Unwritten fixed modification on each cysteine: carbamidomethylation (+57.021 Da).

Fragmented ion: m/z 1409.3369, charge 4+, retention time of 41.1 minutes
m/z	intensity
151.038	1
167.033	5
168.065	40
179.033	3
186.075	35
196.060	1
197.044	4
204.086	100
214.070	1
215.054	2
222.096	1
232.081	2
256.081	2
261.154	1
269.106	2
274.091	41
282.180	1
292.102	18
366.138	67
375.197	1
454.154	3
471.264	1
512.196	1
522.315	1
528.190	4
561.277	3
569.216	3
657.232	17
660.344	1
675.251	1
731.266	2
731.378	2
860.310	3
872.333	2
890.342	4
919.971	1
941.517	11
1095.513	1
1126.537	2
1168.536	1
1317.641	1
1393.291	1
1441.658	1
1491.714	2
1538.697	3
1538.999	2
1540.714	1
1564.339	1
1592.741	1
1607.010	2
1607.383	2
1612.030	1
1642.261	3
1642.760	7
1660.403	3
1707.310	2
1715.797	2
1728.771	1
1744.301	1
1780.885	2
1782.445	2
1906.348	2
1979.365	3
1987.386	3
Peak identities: 261.154 is y3 +GGK; 375.197 is y4 +N; 561.277 is y5 +W; 660.344 is y6 +V; 731.378 is y7 +A; 941.517 is y9 +PI; 471.264 is y9²⁺; 269.106 is b2 +MH; 675.251 is b5 +YDQ; 890.342 is b7 +SQ; 872.333 is b7-H2O; 168.065 is HexNAc-2H2O; 186.075 is HexNAc-H2O; 204.086 is HexNAc; 274.091 is NeuAc-H2O; 292.102 is NeuAc; 366.138 is HexHexNAc; 512.196 is HexHexNAcFuc; 528.190 is Hex2HexNAc; 657.232 is HexHexNAcNeuAc; 1540.714 is Y0²⁺; 1642.261 is Y1²⁺; 282.180 is int(PIA); 1642.760 is Y1²⁺ isotope
Plausible peptides: {"MHYDQSQPPYYN(+2553.91)VTAMNVPIAVWNGGK": 0.90}
Theoretical neutral mass: 5633.3418 Da | Error: -4.1 ppm | Share of listed intensity explained: 82% | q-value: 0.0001 | Precursor neutral mass: 5633.318 Da | Order taken from the database: M1-H2, Y3-Q5, S6-Q7, P8-V18, P19-I20, G25-K27

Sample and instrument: Tissue samples come in paired C and N pieces from nine donors (G2–G10), possibly cancer and adjacent normal tissue. Plasma and RB samples were processed in triplicate with additional pretreatment variants (SMSC, RPR). Proteolysis was carried out with trypsin. Fragmentation mode: HCD.